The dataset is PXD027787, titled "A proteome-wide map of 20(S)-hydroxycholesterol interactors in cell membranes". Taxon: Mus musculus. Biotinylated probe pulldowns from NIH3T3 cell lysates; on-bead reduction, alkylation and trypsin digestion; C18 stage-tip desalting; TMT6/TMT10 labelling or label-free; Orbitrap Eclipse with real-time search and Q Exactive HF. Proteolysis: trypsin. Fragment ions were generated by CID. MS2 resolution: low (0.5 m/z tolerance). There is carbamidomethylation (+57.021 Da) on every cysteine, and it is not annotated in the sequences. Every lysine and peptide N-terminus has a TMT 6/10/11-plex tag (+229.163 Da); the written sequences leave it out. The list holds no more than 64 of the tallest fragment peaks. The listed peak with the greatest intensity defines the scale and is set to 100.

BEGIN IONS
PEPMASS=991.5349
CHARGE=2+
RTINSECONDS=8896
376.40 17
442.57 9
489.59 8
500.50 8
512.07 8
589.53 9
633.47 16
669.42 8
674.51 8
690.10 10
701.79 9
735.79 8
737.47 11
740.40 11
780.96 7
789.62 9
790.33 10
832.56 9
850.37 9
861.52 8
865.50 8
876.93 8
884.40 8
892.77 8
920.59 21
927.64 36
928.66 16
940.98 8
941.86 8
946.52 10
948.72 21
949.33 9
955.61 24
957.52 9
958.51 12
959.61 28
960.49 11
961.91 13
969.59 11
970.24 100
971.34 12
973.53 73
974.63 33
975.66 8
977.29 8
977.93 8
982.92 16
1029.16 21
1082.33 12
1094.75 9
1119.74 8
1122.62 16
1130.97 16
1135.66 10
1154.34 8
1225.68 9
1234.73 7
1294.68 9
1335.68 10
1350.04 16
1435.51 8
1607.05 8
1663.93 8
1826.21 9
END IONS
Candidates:
* TVFASEQELDWAK	probable
Monoisotopic mass: 1981.0562 Da
Precursor error: -0.5 ppm
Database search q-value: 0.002
Species: Mus musculus
Order not fixed by the main ion series: T1-S5, E6-E8, W11-A12
Interpreted peaks: y1 at 376.40, y3 at 633.47, b5 at 735.79, y5 at 861.52, y6-NH3 at 973.53, y6-NH3 isotope at 974.63, p-H2O++ at 982.92, b9 at 1234.73, b12 at 1607.05